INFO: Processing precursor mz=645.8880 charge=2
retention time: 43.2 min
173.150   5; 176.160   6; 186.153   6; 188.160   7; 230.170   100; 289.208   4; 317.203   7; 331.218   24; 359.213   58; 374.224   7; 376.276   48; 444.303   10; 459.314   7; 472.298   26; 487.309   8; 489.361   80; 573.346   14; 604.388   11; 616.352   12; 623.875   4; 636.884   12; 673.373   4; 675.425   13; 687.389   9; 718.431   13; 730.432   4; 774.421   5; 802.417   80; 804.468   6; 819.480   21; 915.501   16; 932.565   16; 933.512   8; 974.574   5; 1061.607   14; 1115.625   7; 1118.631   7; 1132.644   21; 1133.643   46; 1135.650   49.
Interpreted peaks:
376.276	y1+
489.361	y2+
604.388	y3+
718.431	y4+
819.480	y5+
932.565	y6+
359.213	b1+
472.298	b2+
573.346	b3+
687.389	b4+
802.417	b5+
915.501	b6+
331.218	a1+
444.303	a2+
774.421	a5+
636.884	parent-H2O++
230.170	cleaved tag
Likeliest peptide: [TMT6plex]-ELTNDLK[TMT6plex]
Match confidence: 99%
Mods: a TMT 6/10/11-plex tag on the N-terminus and a TMT 6/10/11-plex tag on K7; Formula: C51[13C]8H101N11[15N]2O18; Share of listed intensity explained: 68%; Backbone bonds with an ion: 6 of 6

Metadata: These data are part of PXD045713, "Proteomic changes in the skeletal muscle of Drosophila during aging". The biological source of the sample is Drosophila melanogaster. Protease: trypsin. For these measurements the instrument was Orbitrap Fusion and fragmentation was done by HCD.